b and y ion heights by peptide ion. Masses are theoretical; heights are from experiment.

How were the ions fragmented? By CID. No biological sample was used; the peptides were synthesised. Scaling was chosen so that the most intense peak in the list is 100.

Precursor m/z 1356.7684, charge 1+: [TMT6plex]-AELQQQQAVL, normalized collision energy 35
(430.266 4%) "y4"
(543.334 4%) "b3"
(671.393 13%) "b4"
(799.451 15%) "b5"
(927.526 23%) "y8"
(1055.568 41%) "b7"
(1126.605 71%) "b8"
(1225.674 100%) "b9"

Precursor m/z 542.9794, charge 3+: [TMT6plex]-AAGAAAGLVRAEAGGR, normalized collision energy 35
(175.119 4%) "y1"
(289.162 2%) "y3"
(301.207 16%) "b1"
(358.694 2%) "y7(2+)"
(360.199 50%) "y4"
(372.244 8%) "b2"
(408.228 5%) "y8(2+)"
(429.266 6%) "b3"
(464.770 2%) "y9(2+)"
(489.242 12%) "y5"
(493.281 6%) "y10(2+)"
(500.303 26%) "b4"
(528.799 18%) "y11(2+)"
(534.330 16%) "b10(2+)"
(560.279 30%) "y6"
(564.318 5%) "y12(2+)"
(569.848 8%) "b11(2+)"
(571.340 32%) "b5"
(599.836 5%) "y13(2+)"
(628.347 27%) "y14(2+)"
(634.370 88%) "b12(2+)"
(642.377 16%) "b6"
(663.865 27%) "y15(2+)"
(669.888 21%) "b13(2+)"
(698.399 26%) "b14(2+)"
(699.399 100%) "b7"
(716.380 2%) "y7"
(726.910 41%) "b15(2+)"
(812.483 18%) "b8"
(911.551 8%) "b9"
(928.532 2%) "y9"

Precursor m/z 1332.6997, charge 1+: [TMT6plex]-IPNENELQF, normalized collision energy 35
(554.350 4%) "b3"
(683.393 13%) "b4"
(779.357 1%) "y6"
(797.435 12%) "b5"
(926.478 52%) "b6"
(990.453 100%) "y8"
(1039.562 57%) "b7"
(1167.621 96%) "b8"

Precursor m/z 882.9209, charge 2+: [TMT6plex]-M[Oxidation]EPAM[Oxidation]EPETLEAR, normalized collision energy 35
(246.156 2%) "y2"
(375.199 4%) "y3"
(377.206 12%) "b1"
(488.283 5%) "y4"
(506.248 59%) "b2"
(589.330 39%) "y5"
(603.301 2%) "b3"
(630.300 4%) "y11(2+)"
(674.338 7%) "b4"
(718.373 2%) "y6"
(815.426 93%) "y7"
(821.373 12%) "b5"
(944.468 12%) "y8"
(950.416 46%) "b6"
(1091.504 4%) "y9"
(1176.511 20%) "b8"
(1259.594 100%) "y11"
(1277.559 3%) "b9"
(1388.636 18%) "y12"
(1390.643 6%) "b10"
(1519.686 31%) "b11"
(1590.723 9%) "b12"

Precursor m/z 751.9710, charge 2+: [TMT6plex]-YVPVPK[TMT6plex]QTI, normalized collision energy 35
(393.234 46%) "b1"
(408.263 1%) "y5(2+)"
(492.302 59%) "b2"
(506.324 2%) "y7(2+)"
(555.858 3%) "y8(2+)"
(571.871 9%) "b6(2+)"
(589.355 4%) "b3"
(635.900 21%) "b7(2+)"
(686.424 29%) "b8(2+)"
(688.423 25%) "b4"
(718.466 2%) "y4"
(815.519 51%) "y5"
(914.587 3%) "y6"
(1011.640 100%) "y7"
(1110.708 19%) "y8"

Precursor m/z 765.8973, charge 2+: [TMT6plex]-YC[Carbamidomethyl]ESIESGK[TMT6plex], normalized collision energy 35
(376.276 16%) "y1"
(393.234 32%) "b1"
(433.297 26%) "y2"
(520.329 100%) "y3"
(553.264 29%) "b2"
(649.372 69%) "y4"
(682.307 70%) "b3"
(769.339 36%) "b4"
(849.488 84%) "y6"
(882.423 44%) "b5"
(978.531 31%) "y7"
(1011.465 89%) "b6"
(1098.497 21%) "b7"
(1138.561 71%) "y8"
(1155.519 11%) "b8"

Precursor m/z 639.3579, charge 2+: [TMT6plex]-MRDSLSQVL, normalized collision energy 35
(231.170 1%) "y2"
(360.189 3%) "b4(2+)"
(416.731 3%) "b5(2+)"
(446.261 1%) "y4"
(460.247 6%) "b6(2+)"
(517.312 3%) "b2"
(524.276 54%) "b7(2+)"
(559.345 29%) "y5"
(573.811 100%) "b8(2+)"
(632.339 15%) "b3"
(832.455 3%) "b5"
(917.505 1%) "y8"
(919.487 3%) "b6"
(1047.545 12%) "b7"
(1146.614 1%) "b8"

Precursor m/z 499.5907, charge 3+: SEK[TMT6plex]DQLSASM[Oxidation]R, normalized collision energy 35
(175.119 6%) "y1"
(217.082 6%) "b2"
(284.131 2%) "y5(2+)"
(287.674 5%) "b3(2+)"
(322.154 3%) "y2"
(340.673 5%) "y6(2+)"
(345.187 13%) "b4(2+)"
(404.703 4%) "y7(2+)"
(409.186 41%) "y3"
(462.216 6%) "y8(2+)"
(465.758 49%) "b6(2+)"
(480.223 31%) "y4"
(509.274 4%) "b7(2+)"
(544.793 5%) "b8(2+)"
(567.255 100%) "y5"
(574.340 13%) "b3"
(588.309 2%) "b9(2+)"
(640.845 19%) "y9(2+)"
(661.827 5%) "b10(2+)"
(680.340 41%) "y6"
(689.367 10%) "b4"
(808.398 2%) "y7"
(817.425 4%) "b5"

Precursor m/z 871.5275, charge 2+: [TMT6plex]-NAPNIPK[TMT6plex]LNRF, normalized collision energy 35
(344.213 36%) "b1"
(415.250 43%) "b2"
(436.230 4%) "y3"
(502.316 3%) "y6(2+)"
(512.303 4%) "b3"
(549.314 5%) "y4"
(558.858 1%) "y7(2+)"
(597.374 9%) "b7(2+)"
(615.880 3%) "y8(2+)"
(626.346 22%) "b4"
(653.916 5%) "b8(2+)"
(664.406 21%) "y9(2+)"
(699.925 26%) "y10(2+)"
(710.937 10%) "b9(2+)"
(739.430 48%) "b5"
(788.988 100%) "b10(2+)"
(836.483 4%) "b6"
(906.572 2%) "y5"
(1003.625 72%) "y6"
(1116.709 12%) "y7"
(1193.741 4%) "b7"
(1230.752 8%) "y8"
(1306.825 5%) "b8"
(1327.805 83%) "y9"
(1398.842 22%) "y10"
(1420.868 2%) "b9"

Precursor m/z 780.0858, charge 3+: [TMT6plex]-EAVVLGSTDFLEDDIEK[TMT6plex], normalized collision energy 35
(359.213 3%) "b1"
(376.276 52%) "y1"
(430.250 4%) "b2"
(489.253 2%) "y6(2+)"
(505.318 100%) "y2"
(529.318 24%) "b3"
(545.795 4%) "y7(2+)"
(618.402 15%) "y3"
(619.329 7%) "y8(2+)"
(628.387 40%) "b4"
(676.843 2%) "y9(2+)"
(727.367 3%) "y10(2+)"
(733.429 14%) "y4"
(741.471 39%) "b5"
(798.492 10%) "b6"
(799.393 11%) "y12(2+)"
(848.456 33%) "y5"
(855.935 2%) "y13(2+)"
(885.524 13%) "b7"
(905.470 1%) "y14(2+)"
(955.004 3%) "y15(2+)"
(977.499 24%) "y6"
(986.572 7%) "b8"
(990.522 2%) "y16(2+)"
(1090.583 10%) "y7"
(1101.599 14%) "b9"
(1237.651 1%) "y8"
(1248.667 14%) "b10"
(1361.751 7%) "b11"
(1490.794 2%) "b12"
(1720.848 3%) "b14"

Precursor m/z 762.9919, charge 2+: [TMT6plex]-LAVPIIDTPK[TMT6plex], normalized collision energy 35
(343.254 17%) "b1"
(376.276 19%) "y1"
(414.291 56%) "b2"
(473.328 24%) "y2"
(513.360 87%) "b3"
(556.350 7%) "y8(2+)"
(574.376 53%) "y3"
(610.413 1%) "b4"
(689.403 8%) "y4"
(723.497 7%) "b5"
(802.487 7%) "y5"
(836.581 6%) "b6"
(915.571 2%) "y6"
(951.608 47%) "b7"
(1012.624 100%) "y7"
(1052.655 7%) "b8"
(1111.692 8%) "y8"
(1182.729 9%) "y9"

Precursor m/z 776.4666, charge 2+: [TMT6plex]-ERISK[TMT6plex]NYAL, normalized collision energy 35
(358.219 1%) "b4(2+)"
(359.213 3%) "b1"
(515.314 6%) "b2"
(536.848 9%) "b5(2+)"
(593.869 28%) "b6(2+)"
(597.364 40%) "y8(2+)"
(628.398 2%) "b3"
(675.401 65%) "b7(2+)"
(710.919 100%) "b8(2+)"
(715.430 2%) "b4"
(837.503 5%) "y5"
(924.535 6%) "y6"
(1037.619 9%) "y7"
(1072.688 1%) "b5"
(1193.720 3%) "y8"